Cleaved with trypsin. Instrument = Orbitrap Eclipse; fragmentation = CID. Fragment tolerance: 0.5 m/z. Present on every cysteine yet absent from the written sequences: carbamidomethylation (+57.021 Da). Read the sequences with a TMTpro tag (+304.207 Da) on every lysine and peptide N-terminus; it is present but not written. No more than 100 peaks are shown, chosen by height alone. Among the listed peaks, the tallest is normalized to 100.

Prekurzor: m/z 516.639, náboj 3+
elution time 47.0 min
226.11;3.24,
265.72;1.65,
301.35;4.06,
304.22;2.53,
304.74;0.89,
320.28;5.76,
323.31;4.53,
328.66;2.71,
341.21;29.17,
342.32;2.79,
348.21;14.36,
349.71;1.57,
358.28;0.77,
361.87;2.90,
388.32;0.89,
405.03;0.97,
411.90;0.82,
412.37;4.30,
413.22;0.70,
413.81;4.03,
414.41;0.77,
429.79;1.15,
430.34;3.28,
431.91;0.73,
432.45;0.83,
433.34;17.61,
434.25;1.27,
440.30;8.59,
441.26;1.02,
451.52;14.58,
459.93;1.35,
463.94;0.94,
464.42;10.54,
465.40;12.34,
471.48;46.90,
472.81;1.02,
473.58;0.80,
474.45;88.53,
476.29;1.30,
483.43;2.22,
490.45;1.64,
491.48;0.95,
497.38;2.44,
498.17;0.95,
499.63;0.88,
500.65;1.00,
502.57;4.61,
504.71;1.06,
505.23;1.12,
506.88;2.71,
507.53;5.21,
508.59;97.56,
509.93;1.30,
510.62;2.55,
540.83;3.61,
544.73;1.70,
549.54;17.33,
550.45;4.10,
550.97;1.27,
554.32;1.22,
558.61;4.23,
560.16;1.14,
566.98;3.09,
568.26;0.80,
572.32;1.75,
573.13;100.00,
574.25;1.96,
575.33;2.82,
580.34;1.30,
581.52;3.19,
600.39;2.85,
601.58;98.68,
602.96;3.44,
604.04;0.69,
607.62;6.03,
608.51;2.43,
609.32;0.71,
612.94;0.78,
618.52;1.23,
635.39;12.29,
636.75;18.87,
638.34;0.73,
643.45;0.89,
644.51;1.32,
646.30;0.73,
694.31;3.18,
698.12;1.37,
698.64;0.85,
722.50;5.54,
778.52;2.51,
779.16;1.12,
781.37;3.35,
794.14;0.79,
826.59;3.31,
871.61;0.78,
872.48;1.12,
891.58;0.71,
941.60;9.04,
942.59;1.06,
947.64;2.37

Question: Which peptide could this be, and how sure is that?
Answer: QPAPQDVGK, 99%

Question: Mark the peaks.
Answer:
601.58,b3
508.59,y2
474.45,y6(2+)
471.48,b6(2+)
433.34,b1
549.54,b8(2+) or y8-H2O(2+)
451.52,y1
465.40,y6-H2O(2+)
941.60,b6
607.62,y3
722.50,y4
502.57,a2
558.61,y8(2+)
826.59,b5
361.87,y4(2+)
608.51,y3 M+1
947.64,y6
434.25,b1 M+1
942.59,b6 M+1

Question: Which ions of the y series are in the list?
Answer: y1, y2, y3, y4, y6 and y8.

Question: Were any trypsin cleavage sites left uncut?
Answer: Zero.

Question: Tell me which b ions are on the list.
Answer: b1, b3, b5 and b6.

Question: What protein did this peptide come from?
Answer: S-arrestin (Sag, P20443), residues 134 to 142.